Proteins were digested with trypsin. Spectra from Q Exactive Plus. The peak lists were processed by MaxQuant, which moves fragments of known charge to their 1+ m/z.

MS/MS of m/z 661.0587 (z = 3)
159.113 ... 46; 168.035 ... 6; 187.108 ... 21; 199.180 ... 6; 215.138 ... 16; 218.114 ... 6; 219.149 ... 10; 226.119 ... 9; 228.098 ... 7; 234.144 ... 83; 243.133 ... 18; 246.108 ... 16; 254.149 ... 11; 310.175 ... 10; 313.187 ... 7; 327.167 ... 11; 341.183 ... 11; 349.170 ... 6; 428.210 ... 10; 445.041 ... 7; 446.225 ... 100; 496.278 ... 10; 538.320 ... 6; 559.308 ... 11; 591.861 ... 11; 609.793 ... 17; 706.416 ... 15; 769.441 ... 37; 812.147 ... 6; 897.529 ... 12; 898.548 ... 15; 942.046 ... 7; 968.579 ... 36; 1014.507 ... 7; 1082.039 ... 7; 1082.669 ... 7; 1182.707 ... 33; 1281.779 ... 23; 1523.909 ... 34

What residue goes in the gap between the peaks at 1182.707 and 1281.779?
It works out to 99.072, which fits valine (V) (residue mass 99.068).

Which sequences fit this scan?
VSGTILEVTLAKPILPN(deam)SK - almost certain, 99%

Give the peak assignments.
{"y(2)": 234.144, "y(3)": 349.170, "y(4)": 446.225, "y(5)": 559.308, "y(7)": 769.441, "y(8)": 897.529, "y(9)": 968.579, "y(11)": 1182.707, "y(11)^2": 591.861, "y(12)": 1281.779, "y(14)": 1523.909, "b(2)": 187.108, "y(4)-H2O": 428.210, "b(3)-H2O": 226.119, "b(4)-H2O": 327.167, "a(2)": 159.113, "int(TI)": 215.138, "int(SGT-H2O)": 228.098, "int(LE)": 243.133, "int(SGT)": 246.108}

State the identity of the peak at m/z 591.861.
The peak at m/z 591.861 comes from y(11)^2, that is, the last 11 residues (TLAKPILPNSK), charge 2+.

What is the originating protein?
Peptidase family M1 (SAMN05444388_101750, A0A1M5H924), residues 150 to 168; the same sequence is also encoded elsewhere (other genes: 1).